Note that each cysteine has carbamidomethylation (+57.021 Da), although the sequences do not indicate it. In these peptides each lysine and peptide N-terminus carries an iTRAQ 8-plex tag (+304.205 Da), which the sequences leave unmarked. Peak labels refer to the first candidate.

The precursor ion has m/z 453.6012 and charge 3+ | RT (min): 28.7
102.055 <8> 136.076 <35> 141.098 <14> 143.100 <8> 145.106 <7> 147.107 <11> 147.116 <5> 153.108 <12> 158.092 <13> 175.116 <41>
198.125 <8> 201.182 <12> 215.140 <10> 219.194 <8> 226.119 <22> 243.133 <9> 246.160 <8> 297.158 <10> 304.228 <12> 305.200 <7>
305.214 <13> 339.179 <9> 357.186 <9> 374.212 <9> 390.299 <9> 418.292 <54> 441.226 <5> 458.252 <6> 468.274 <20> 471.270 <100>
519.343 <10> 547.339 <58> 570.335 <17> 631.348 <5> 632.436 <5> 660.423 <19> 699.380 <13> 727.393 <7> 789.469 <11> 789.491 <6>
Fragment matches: 175.116: y1 +R, 246.160: y2 +A, 374.212: y3 +Q, 471.270: y4 +P, 570.335: y5 +V, 699.380: y6 +E, 418.292: b1 +L, 547.339: b2 +E, 660.423: b3 +L, 789.469: b4 +E, 158.092: y1-NH3, 357.186: y3-NH3, 390.299: a1, 519.343: a2, 632.436: a3, 198.125: int(PQ-CO), 215.140: int(EL-CO), 226.119: int(PQ), 243.133: int(EL), 297.158: int(PQA), 102.055: immonium E, 305.214: whole tag
Proposed peptide: LELEVPQAR
How sure: 99%
Other possibilities: -
Share of listed intensity explained: 71% | Backbone bonds with an ion: 8 of 8 | From protein: Plakophilin 4 (PKP4, A0ABI7YIQ3) | Protein positions: 754-762 | Residues the ladder does not order: none

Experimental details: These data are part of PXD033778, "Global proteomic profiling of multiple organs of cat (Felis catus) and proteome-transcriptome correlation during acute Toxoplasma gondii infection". The sample was obtained from Felis catus. Recorded for this sample: time: 7 days post-infection. The digest was prepared with trypsin. The measurements were made on TripleTOF 5600.